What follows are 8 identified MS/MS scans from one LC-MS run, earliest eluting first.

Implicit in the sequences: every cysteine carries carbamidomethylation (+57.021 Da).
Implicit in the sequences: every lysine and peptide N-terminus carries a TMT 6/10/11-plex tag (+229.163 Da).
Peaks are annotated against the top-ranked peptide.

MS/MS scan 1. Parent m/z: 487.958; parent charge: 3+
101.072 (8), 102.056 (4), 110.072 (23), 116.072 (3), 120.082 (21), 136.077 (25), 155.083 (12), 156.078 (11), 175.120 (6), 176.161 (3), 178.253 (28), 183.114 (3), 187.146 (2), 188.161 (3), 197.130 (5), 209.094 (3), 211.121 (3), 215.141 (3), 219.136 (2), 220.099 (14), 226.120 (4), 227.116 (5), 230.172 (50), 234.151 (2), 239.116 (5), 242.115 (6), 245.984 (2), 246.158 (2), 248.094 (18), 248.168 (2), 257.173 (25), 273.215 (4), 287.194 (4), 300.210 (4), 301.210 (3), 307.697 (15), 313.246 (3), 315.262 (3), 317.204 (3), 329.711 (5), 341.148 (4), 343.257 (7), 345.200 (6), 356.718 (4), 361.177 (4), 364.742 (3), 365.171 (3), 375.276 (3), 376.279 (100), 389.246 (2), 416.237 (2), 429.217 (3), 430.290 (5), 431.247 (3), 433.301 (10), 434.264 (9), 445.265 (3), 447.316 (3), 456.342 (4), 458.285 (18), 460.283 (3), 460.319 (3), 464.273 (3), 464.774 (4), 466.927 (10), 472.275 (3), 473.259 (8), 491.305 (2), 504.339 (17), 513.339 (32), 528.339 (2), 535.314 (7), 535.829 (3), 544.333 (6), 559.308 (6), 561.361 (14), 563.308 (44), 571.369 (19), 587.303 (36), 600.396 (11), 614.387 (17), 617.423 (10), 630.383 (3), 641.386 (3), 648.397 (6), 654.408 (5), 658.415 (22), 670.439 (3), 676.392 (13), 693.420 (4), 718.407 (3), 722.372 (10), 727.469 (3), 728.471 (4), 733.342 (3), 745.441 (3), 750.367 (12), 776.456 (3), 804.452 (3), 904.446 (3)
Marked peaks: 376.279 y1, 504.339 y2, 561.361 y3, 658.415 y4, 329.711 y4²⁺, 287.194 b1, 434.264 b2, 563.308 b3, 676.392 b4, 804.452 b5, 544.333 y3-NH3, 641.386 y4-NH3, 535.314 a3, 648.397 a4, 776.456 a5, 101.072 immonium Q, 102.056 immonium E, 120.082 immonium F, 230.172 cleaved tag
Proposed peptide: GFELQPGQK
Reliability: confident, 99%
Molecular formula: C61[13C]8H110N14[15N]2O18
Monoisotopic mass: 1460.8393 Da

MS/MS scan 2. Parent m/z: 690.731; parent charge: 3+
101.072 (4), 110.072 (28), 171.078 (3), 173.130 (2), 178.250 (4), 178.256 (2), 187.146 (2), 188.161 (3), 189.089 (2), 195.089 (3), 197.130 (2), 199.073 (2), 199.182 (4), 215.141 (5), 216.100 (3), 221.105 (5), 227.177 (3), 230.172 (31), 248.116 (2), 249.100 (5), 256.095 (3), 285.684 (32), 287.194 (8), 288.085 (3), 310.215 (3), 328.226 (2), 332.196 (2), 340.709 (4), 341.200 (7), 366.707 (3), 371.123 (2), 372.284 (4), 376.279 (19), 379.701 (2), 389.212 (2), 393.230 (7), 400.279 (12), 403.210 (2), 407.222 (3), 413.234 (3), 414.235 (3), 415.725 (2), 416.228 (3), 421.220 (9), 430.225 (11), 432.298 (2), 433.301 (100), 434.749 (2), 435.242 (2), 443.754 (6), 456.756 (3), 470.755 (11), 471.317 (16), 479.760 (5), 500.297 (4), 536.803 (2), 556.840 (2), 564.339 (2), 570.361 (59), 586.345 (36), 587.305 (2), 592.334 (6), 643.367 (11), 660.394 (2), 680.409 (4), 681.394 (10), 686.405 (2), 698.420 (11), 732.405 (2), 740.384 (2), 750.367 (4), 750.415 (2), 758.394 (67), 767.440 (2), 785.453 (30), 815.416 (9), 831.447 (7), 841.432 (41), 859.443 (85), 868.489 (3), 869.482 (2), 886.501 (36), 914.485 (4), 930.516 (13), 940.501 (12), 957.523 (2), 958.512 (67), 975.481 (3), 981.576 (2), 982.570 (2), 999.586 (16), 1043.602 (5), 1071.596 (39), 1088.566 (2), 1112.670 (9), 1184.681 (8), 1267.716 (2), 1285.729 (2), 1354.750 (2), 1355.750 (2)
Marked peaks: 376.279 y1, 433.301 y2, 570.361 y3, 285.684 y3²⁺, 698.420 y4, 785.453 y5, 393.230 y5²⁺, 886.501 y6, 443.754 y6²⁺, 999.586 y7, 500.297 y7²⁺, 1112.670 y8, 556.840 y8²⁺, 287.194 b1, 400.279 b2, 471.317 b3, 586.345 b4, 643.367 b5, 758.394 b6, 859.443 b7, 958.512 b8, 1071.596 b9, 1184.681 b10, 1285.729 b11, 680.409 y4-H2O, 681.394 y4-NH3, 341.200 y4-NH3²⁺, 767.440 y5-H2O, 868.489 y6-H2O, 869.482 y6-NH3, 434.749 y6-H2O²⁺, 435.242 y6-NH3²⁺, 981.576 y7-H2O, 740.384 b6-H2O, 841.432 b7-H2O, 940.501 b8-H2O, 1267.716 b11-H2O, 1354.750 b12-H2O, 372.284 a2, 831.447 a7, 930.516 a8, 1043.602 a9, 171.078 internal-TS-H2O, 187.146 internal-LT-CO, 189.089 internal-TS, 195.089 internal-HG, 197.130 internal-LT-H2O, 199.182 internal-LL-CO, 215.141 internal-LT, 216.100 internal-SQ, 227.177 internal-LL, 288.085 internal-DGD, 310.215 internal-LLT-H2O, 328.226 internal-LLT, 101.072 immonium Q, 110.072 immonium H, 230.172 cleaved tag, 1355.750 b12-H2O+i
Proposed peptide: GLADGDTVLLTSQHGK
Reliability: confident, 99%
Molecular formula: C84[13C]8H154N22[15N]2O29
Monoisotopic mass: 2069.1523 Da

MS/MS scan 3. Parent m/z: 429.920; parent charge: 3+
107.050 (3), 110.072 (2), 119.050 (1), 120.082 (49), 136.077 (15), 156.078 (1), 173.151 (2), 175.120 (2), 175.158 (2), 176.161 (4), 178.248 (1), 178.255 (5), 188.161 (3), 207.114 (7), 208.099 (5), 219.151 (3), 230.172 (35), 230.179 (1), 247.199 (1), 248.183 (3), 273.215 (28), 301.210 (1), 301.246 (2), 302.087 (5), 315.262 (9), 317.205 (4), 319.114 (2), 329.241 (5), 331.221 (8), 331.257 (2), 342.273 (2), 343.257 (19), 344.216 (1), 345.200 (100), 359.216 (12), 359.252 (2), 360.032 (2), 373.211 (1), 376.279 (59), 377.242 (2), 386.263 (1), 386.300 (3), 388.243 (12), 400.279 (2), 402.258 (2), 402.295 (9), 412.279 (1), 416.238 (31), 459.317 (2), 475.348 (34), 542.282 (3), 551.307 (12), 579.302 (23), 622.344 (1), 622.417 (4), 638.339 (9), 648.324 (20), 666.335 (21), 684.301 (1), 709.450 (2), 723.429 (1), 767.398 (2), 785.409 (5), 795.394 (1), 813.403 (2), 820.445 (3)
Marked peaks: 376.279 y1, 475.348 y2, 622.417 y3, 709.450 y4, 345.200 b1, 416.238 b2, 579.302 b3, 666.335 b4, 813.403 b5, 359.252 y1-NH3, 648.324 b4-H2O, 795.394 b5-H2O, 317.205 a1, 388.243 a2, 551.307 a3, 638.339 a4, 785.409 a5, 120.082 immonium F, 136.077 immonium Y, 230.172 cleaved tag
Proposed peptide: DAYSFVK
Reliability: confident, 99%
Molecular formula: C55[13C]8H96N10[15N]2O16
Monoisotopic mass: 1286.7276 Da

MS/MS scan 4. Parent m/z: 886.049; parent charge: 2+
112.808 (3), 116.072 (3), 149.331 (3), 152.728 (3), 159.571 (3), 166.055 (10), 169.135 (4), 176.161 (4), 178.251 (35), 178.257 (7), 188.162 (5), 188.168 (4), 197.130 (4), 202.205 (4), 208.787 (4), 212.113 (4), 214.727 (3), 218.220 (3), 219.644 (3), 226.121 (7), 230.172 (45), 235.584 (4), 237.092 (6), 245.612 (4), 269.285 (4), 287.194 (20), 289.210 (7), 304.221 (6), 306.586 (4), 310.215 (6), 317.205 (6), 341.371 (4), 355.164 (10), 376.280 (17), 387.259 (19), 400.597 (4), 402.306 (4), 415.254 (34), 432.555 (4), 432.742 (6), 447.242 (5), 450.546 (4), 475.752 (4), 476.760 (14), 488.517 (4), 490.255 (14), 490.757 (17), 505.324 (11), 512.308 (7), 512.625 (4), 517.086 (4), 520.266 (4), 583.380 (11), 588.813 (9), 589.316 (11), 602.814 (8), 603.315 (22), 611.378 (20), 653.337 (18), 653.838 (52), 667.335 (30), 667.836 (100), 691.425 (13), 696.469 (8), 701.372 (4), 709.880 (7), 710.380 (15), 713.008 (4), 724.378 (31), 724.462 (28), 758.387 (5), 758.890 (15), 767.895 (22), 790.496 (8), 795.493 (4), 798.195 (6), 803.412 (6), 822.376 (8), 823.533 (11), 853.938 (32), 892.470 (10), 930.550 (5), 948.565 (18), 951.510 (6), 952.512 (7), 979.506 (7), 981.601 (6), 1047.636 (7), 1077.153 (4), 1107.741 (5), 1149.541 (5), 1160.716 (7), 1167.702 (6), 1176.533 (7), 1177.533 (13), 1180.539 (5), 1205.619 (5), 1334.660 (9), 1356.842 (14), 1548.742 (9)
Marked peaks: 376.280 y1, 505.324 y2, 691.425 y4, 790.496 y5, 948.565 y7, 1047.636 y8, 1160.716 y9, 1356.842 y11, 287.194 b1, 415.254 b2, 512.308 b3, 611.378 b4, 724.462 b5, 823.533 b6, 981.601 b8, 1167.702 b10, 930.550 y7-H2O, 387.259 a2, 583.380 a4, 696.469 a5, 310.215 internal-PVL, 230.172 cleaved tag
Proposed peptide: GQPVLVGTVSVEK
Reliability: confident, 99%
Molecular formula: C74[13C]8H141N17[15N]2O23
Monoisotopic mass: 1770.0657 Da

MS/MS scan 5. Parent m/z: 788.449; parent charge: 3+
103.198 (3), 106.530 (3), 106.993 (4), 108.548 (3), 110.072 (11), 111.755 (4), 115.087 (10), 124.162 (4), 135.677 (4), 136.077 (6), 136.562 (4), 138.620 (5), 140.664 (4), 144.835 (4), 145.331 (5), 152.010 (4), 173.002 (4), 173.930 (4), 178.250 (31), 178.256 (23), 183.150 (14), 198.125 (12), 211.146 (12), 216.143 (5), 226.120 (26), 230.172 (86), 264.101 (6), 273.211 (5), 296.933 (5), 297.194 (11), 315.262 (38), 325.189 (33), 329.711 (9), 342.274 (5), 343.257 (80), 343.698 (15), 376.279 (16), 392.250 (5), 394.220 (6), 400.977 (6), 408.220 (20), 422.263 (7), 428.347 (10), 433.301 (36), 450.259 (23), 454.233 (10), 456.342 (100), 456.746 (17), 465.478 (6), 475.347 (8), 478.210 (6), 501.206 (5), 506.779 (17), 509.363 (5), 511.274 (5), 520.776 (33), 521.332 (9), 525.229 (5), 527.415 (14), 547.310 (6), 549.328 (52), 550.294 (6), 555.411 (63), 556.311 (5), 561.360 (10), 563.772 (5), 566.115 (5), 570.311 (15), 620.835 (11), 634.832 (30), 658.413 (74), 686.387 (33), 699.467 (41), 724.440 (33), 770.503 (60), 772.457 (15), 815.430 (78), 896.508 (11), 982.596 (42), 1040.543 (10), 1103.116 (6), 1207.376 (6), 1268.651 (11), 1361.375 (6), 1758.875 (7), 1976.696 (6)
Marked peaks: 376.279 y1, 433.301 y2, 561.360 y3, 658.413 y4, 329.711 y4²⁺, 772.457 y5, 982.596 y7, 450.259 b2, 549.328 b3, 686.387 b4, 343.698 b4²⁺, 815.430 b5, 408.220 b5²⁺, 456.746 b6²⁺, 1040.543 b7, 520.776 b7²⁺, 570.311 b8²⁺, 1268.651 b9, 634.832 b9²⁺, 422.263 a2, 521.332 a3, 325.189 internal-PQV, 454.233 internal-EPQV, 110.072 immonium H, 136.077 immonium Y, 230.172 cleaved tag
Proposed peptide: GYVHEPQVELPLNPQGK
Reliability: confident, 99%
Molecular formula: C102[13C]8H173N25[15N]2O30
Monoisotopic mass: 2362.3051 Da

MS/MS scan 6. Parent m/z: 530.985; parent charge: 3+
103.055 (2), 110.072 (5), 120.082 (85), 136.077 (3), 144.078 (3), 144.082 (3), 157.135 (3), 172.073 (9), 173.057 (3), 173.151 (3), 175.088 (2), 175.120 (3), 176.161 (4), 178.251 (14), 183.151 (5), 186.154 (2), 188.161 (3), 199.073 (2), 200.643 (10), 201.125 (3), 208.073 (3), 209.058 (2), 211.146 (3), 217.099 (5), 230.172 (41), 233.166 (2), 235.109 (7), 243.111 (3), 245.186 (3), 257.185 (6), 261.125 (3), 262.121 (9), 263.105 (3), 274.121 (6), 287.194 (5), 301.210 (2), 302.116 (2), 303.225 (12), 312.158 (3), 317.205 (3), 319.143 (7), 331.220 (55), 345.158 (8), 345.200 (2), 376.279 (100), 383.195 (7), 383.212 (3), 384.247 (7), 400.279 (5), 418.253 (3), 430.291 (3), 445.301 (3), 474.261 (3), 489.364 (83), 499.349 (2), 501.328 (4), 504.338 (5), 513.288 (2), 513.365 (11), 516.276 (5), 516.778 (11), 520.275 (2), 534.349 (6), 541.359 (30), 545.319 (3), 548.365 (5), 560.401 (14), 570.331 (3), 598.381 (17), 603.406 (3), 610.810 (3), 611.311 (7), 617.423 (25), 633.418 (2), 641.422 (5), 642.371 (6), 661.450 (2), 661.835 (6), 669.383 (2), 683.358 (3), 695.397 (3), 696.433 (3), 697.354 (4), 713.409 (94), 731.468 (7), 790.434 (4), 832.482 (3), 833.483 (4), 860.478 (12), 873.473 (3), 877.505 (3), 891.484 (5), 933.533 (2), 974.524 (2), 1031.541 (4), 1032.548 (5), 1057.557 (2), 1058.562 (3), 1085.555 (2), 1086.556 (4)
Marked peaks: 376.279 y1, 489.364 y2, 245.186 y2²⁺, 560.401 y3, 617.423 y4, 731.468 y5, 331.220 b1, 541.359 b3, 598.381 b4, 713.409 b5, 860.478 b6, 974.524 b7, 1031.541 b8, 695.397 b5-H2O, 1085.555 b9-NH3, 303.225 a1, 400.279 a2, 513.365 a3, 832.482 a6, 144.078 internal-NG-CO, 172.073 internal-NG, 173.057 internal-GD, 183.151 internal-PI-CO, 211.146 internal-PI, 235.109 internal-DF-CO, 243.111 internal-NGA, 262.121 internal-FN, 263.105 internal-DF, 319.143 internal-FNG, 383.195 internal-PIGD, 120.082 immonium F, 230.172 cleaved tag, 1032.548 b8+i
Proposed peptide: TPIGDFNGALK
Reliability: confident, 99%
Molecular formula: C67[13C]8H121N15[15N]2O20
Monoisotopic mass: 1589.9183 Da

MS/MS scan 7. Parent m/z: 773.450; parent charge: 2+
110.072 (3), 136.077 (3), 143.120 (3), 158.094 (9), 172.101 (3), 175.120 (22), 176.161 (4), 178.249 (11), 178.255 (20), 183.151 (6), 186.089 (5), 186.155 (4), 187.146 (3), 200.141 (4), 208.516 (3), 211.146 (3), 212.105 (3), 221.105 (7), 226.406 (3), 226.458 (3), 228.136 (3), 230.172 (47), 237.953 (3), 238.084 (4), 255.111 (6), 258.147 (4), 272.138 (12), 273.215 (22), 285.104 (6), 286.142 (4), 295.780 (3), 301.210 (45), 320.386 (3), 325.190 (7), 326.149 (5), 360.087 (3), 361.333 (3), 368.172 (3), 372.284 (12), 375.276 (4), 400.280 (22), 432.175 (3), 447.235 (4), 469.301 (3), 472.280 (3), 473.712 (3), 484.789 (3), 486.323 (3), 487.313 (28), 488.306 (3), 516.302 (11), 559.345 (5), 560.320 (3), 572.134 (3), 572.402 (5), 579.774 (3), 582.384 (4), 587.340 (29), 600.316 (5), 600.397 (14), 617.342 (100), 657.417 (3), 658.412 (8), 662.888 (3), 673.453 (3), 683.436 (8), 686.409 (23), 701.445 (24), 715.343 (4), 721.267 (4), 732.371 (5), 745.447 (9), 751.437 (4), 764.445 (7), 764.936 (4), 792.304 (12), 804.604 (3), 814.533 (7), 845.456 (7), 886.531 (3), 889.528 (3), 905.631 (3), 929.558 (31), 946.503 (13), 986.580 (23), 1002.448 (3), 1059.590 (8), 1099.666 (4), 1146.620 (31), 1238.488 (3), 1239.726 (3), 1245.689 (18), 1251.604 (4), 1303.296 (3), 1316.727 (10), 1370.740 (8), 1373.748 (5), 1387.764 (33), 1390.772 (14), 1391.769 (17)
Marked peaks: 175.120 y1, 447.235 y4, 560.320 y5, 617.342 y6, 732.371 y7, 845.456 y8, 946.503 y9, 1059.590 y10, 1146.620 y11, 1245.689 y12, 301.210 b1, 400.280 b2, 487.313 b3, 600.397 b4, 701.445 b5, 814.533 b6, 929.558 b7, 986.580 b8, 1099.666 b9, 158.094 y1-NH3, 272.138 y2-NH3, 600.316 y6-NH3, 715.343 y7-NH3, 469.301 b3-H2O, 582.384 b4-H2O, 683.436 b5-H2O, 1239.726 b11-H2O, 273.215 a1, 372.284 a2, 572.402 a4, 673.453 a5, 764.445 precursor-H2O²⁺, 764.936 precursor-NH3²⁺, 186.089 internal-AN, 258.147 internal-GLS, 286.142 internal-IDG, 230.172 cleaved tag
Proposed peptide: AVSLTIDGLSANR
Reliability: confident, 99%
Molecular formula: C63[13C]4H117N18[15N]O22
Monoisotopic mass: 1544.8725 Da

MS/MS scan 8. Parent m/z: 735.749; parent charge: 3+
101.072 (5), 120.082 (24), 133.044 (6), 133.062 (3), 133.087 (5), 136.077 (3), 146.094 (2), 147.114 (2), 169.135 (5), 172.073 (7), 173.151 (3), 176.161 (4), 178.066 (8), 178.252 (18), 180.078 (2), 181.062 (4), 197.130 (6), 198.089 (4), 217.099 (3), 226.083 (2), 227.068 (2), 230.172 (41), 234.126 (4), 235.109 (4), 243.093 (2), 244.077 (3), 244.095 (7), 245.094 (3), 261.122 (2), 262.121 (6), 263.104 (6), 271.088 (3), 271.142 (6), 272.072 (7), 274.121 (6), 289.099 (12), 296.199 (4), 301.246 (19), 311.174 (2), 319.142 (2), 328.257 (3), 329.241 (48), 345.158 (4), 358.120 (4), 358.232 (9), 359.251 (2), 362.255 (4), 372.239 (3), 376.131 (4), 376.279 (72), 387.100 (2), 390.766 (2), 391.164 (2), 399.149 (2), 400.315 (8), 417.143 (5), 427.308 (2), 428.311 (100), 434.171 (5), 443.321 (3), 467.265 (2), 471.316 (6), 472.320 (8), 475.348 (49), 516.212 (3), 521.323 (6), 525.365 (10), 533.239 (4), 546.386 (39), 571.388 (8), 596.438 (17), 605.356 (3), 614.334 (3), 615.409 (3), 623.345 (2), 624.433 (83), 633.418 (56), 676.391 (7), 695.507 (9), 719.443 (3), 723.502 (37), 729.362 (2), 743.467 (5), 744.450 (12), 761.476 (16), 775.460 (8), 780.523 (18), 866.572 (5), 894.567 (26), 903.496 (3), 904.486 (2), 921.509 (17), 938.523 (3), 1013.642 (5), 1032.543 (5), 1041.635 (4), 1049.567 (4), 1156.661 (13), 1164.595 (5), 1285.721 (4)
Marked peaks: 376.279 y1, 475.348 y2, 546.386 y3, 633.418 y4, 761.476 y5, 921.509 y6, 1049.567 y7, 1164.595 y8, 329.241 b1, 428.311 b2, 525.365 b3, 624.433 b4, 723.502 b5, 780.523 b6, 894.567 b7, 1041.635 b8, 1156.661 b9, 359.251 y1-NH3, 615.409 y4-H2O, 743.467 y5-H2O, 744.450 y5-NH3, 372.239 y5-H2O²⁺, 903.496 y6-H2O, 904.486 y6-NH3, 1032.543 y7-NH3, 301.246 a1, 400.315 a2, 596.438 a4, 695.507 a5, 866.572 a7, 1013.642 a8, 169.135 internal-VP-CO, 172.073 internal-GN, 197.130 internal-VP, 234.126 internal-NF-CO, 235.109 internal-FD-CO, 244.095 internal-DQ, 262.121 internal-NF, 263.104 internal-FD, 271.142 internal-VGN, 289.099 internal-QC, 296.199 internal-VPV, 319.142 internal-GNF, 358.120 internal-CQS-H2O, 376.131 internal-CQS, 391.164 internal-FDQ, 434.171 internal-GNFD, 467.265 internal-PVVGN, 614.334 internal-PVVGNF, 101.072 immonium Q, 120.082 immonium F, 133.044 immonium C(cam), 230.172 cleaved tag
Proposed peptide: VVPVVGNFDQCQSAVK
Reliability: confident, 99%
Molecular formula: C92[13C]8H163N23[15N]2O28S
Monoisotopic mass: 2204.2029 Da

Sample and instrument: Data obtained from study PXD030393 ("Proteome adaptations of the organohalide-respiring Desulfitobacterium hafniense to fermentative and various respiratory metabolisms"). The material is from Desulfitobacterium hafniense DCB-2. Recorded for this sample: strain: DCB-2; material: cells; extract: OFF-Gel peptide fraction; fraction: 04. Cleavage enzyme: trypsin. The fragmentation method was HCD, and the measurements were made on Orbitrap Fusion Lumos.